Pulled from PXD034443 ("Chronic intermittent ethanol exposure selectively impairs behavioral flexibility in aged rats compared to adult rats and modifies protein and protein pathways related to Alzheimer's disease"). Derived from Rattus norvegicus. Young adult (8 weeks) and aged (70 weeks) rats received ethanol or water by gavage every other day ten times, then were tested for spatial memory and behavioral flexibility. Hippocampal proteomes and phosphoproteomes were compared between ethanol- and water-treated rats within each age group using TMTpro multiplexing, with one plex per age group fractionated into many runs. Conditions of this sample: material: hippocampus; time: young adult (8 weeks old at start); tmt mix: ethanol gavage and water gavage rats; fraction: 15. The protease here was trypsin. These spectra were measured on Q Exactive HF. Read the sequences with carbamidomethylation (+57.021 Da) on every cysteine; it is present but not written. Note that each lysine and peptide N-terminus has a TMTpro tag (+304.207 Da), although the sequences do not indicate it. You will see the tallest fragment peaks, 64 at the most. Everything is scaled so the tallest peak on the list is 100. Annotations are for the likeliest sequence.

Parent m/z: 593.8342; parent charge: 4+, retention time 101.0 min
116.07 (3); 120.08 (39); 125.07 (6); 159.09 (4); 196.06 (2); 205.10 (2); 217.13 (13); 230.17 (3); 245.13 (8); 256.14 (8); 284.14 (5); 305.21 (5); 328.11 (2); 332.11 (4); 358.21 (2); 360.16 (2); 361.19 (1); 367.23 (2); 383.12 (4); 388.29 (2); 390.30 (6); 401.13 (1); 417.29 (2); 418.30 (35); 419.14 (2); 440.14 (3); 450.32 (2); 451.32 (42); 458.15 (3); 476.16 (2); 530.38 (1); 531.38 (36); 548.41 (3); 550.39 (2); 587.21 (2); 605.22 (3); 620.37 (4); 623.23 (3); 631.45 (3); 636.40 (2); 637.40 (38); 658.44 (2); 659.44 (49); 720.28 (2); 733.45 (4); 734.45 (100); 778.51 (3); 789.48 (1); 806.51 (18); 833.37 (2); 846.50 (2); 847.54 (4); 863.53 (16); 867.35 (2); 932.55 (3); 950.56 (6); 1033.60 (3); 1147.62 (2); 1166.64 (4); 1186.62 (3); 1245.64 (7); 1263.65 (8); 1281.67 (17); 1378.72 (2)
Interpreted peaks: 120.08 imm(F), 159.09 imm(W), 205.10 int(FG), 217.13 int(PF-CO), 245.13 int(PF), 256.14 int(PW-CO), 284.14 int(PW), 305.21 cleaved tag, 328.11 int(DDP), 332.11 int(TDD), 358.21 int(PFL), 360.16 int(DPF), 390.30 a1, 418.30 b1, 419.14 int(STDD), 451.32 y1, 531.38 b2, 620.37 y2-NH3, 631.45 a3, 637.40 y2, 659.44 b3, 734.45 y3, 778.51 a4, 789.48 b4-NH3, 806.51 b4, 846.50 b5-NH3, 847.54 y4, 863.53 b5, 932.55 b6-H2O, 950.56 b6, 1033.60 b7-H2O, 1166.64 b8, 1263.65 b9-H2O, 1281.67 b9, 1378.72 b10
Candidate: IIQFGSTDDPFLPWK (0.99)
Chemical formula: C101[13C]14H172N20[15N]4O29
Calculated monoisotopic mass: 2371.3073 Da
Precursor mass error: +0.2 ppm
Cleavages seen: 13 of 14
Organism: Rattus norvegicus
Residues the ladder does not order: T7-D8